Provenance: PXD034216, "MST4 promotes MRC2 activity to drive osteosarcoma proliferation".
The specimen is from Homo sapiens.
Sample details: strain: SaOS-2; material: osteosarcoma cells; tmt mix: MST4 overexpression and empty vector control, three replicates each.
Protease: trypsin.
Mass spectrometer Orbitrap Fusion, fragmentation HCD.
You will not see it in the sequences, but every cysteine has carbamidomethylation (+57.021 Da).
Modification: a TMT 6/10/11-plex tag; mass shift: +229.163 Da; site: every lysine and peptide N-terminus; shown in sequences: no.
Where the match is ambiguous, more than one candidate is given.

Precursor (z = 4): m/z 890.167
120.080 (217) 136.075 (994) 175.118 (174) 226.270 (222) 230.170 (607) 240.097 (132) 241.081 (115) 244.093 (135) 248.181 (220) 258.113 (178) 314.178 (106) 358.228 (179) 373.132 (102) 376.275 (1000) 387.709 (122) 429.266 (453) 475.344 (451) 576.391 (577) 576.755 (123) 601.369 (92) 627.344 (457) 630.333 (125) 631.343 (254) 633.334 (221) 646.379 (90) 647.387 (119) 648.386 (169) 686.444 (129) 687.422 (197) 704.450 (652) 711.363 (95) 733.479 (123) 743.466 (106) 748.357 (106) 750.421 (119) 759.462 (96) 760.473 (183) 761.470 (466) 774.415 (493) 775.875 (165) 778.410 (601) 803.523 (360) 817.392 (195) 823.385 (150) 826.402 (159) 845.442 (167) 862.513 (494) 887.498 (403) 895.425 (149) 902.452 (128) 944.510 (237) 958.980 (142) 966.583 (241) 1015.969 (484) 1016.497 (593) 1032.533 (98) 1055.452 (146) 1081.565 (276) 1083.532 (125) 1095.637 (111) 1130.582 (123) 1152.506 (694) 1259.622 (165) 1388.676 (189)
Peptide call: GMQELGVHPDQETYTDYVIPCFDSVNSAR
Probability correct: 90%
Also possible: none
Formula: C151[13C]4H234N39[15N]O52S2
Bonds covered: 13 of 28
Protein match: Leucine-rich PPR motif-containing protein, mitochondrial (LRPPRC, P42704)
Residues: 464-492
Precursor neutral mass: 3556.639 Da
Residues whose order the peaks leave open: G1-G6, P9-Q11, Y14-D16, Y17-I19, S24-A28
Fragment matches:
120.080 (217) [imm. F] 136.075 (994) [imm. Y] 175.118 (174) [y1] 226.270 (222) [?] 230.170 (607) [whole tag] 240.097 (132) [?] 241.081 (115) [?] 244.093 (135) [?] 248.181 (220) [?] 258.113 (178) [?] 314.178 (106) [?] 358.228 (179) [?] 373.132 (102) [DQE internal] 376.275 (1000) [?] 387.709 (122) [?] 429.266 (453) [?] 475.344 (451) [?] 576.391 (577) [?] 576.755 (123) [y10++] 601.369 (92) [?] 627.344 (457) [?] 630.333 (125) [?] 631.343 (254) [?] 633.334 (221) [y6] 646.379 (90) [?] 647.387 (119) [?] 648.386 (169) [?] 686.444 (129) [?] 687.422 (197) [?] 704.450 (652) [?] 711.363 (95) [b11++] 733.479 (123) [?] 743.466 (106) [?] 748.357 (106) [y7] 750.421 (119) [?] 759.462 (96) [?] 760.473 (183) [?] 761.470 (466) [?] 774.415 (493) [?] 775.875 (165) [b12++] 778.410 (601) [?] 803.523 (360) [?] 817.392 (195) [b13-H2O++] 823.385 (150) [?] 826.402 (159) [b13++] 845.442 (167) [b6] 862.513 (494) [?] 887.498 (403) [?] 895.425 (149) [y8] 902.452 (128) [?] 944.510 (237) [b7] 958.980 (142) [?] 966.583 (241) [?] 1015.969 (484) [b16++] 1016.497 (593) [?] 1032.533 (98) [?] 1055.452 (146) [y9] 1081.565 (276) [b8] 1083.532 (125) [?] 1095.637 (111) [?] 1130.582 (123) [?] 1152.506 (694) [y10] 1259.622 (165) [?] 1388.676 (189) [?]